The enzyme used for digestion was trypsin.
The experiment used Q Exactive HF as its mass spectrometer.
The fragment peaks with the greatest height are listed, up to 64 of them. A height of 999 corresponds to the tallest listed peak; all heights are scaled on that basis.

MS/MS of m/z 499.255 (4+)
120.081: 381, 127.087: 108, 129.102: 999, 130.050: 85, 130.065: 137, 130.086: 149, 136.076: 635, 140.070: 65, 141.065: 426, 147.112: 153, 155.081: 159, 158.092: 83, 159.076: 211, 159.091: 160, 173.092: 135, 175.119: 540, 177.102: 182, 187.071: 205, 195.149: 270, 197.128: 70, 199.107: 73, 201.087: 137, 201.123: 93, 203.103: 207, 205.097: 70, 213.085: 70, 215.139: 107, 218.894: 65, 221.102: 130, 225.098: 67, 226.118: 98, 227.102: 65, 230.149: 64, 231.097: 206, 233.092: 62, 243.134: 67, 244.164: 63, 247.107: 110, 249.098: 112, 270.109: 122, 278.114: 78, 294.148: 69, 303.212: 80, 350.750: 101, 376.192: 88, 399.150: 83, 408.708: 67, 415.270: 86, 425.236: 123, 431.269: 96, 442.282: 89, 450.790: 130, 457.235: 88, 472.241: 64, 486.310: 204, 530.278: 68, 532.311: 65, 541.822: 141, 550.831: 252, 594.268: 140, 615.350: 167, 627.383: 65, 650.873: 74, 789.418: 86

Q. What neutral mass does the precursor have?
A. The expression (m/z − 1.00728) × 4 evaluates to 1992.991 Da.

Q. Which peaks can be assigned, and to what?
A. imm(Y) 136.08, y1-NH3 158.09, a2 159.08, y1 175.12, b2 187.07, b3-H2O 270.11, y5^2+ 350.75, b4-H2O 399.15, y6^2+ 415.27, y3-NH3 442.28, y7^2+ 450.79, y8^2+ 486.31, y9-H2O^2+ 541.82, y9^2+ 550.83, y10^2+ 615.35, y11^2+ 650.87, y13^2+ 789.42

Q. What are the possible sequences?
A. ADTEYNAEEAAEIKKRR
Estimated confidence: 99%

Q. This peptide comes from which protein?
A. Ribosomal protein S15 (Aud_000984, A0A8E0QIJ2, Aspergillus udagawae), residues 2 to 18; it is shared, with other genes numbering 2.

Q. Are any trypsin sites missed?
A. Cleavage was missed after K14, K15 and R16, for a total of 3.

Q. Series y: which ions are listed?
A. y1, y5, y6, y7, y8, y9, y10, y11 and y13.

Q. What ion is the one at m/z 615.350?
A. The ion y10^2+ accounts for m/z 615.350: the last 10 residues (EEAAEIKKRR), charge 2+.